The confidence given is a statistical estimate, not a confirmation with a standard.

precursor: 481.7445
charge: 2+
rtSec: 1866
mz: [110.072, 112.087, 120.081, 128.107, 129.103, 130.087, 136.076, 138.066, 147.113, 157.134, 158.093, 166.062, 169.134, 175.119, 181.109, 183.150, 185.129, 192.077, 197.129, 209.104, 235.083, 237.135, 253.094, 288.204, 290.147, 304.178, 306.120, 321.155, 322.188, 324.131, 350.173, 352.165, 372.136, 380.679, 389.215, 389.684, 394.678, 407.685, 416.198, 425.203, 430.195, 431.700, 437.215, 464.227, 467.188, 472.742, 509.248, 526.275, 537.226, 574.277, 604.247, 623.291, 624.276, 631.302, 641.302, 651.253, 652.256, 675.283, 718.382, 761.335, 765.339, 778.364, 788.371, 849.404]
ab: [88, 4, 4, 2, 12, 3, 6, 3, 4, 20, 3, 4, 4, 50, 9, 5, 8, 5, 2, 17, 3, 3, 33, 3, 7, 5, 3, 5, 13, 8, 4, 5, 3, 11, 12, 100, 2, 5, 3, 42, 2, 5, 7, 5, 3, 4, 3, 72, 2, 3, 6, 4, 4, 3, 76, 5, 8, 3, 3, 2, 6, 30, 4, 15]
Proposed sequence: LAHDHVDR
Confidence: very strong
PTMs: none
Elemental formula: C40H63N15O13
Theoretical neutral mass: 961.4730 Da
Intensity explained: 84%
Backbone bonds with an ion: 7 of 7
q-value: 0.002
Precursor neutral mass: 961.474 Da
Ions assigned: 175.119 (y1+ +R) | 290.147 (y2+ +D) | 389.215 (y3+ +V) | 526.275 (y4+ +H) | 641.302 (y5+ +D) | 321.155 (y5++) | 778.364 (y6+ +H) | 389.684 (y6++) | 849.404 (y7+ +A) | 425.203 (y7++) | 185.129 (b2+ +LA) | 322.188 (b3+ +H) | 437.215 (b4+ +D) | 574.277 (b5+ +H) | 788.371 (b7+ +VD) | 158.093 (y1-NH3+) | 509.248 (y4-NH3+) | 623.291 (y5-H2O+) | 624.276 (y5-NH3+) | 761.335 (y6-NH3+) | 380.679 (y6-H2O++) | 416.198 (y7-H2O++) | 304.178 (b3-H2O+) | 157.134 (a2+) | 472.742 (p-H2O++) | 181.109 (AH-CO internal) | 209.104 (AH internal) | 237.135 (HV internal) | 253.094 (HD internal) | 324.131 (AHD internal) | 352.165 (DHV internal) | 467.188 (DHVD internal) | 110.072 (immonium H) | 112.087 (immonium R-NH3)

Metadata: Organism of origin: Bombyx mori. Experimental condition: material: whole animal; time: pupa, day 3 post-pupation; stage: pupa. Protein digestion was performed with trypsin. Instrument and fragmentation method: Orbitrap Exploris 480, HCD.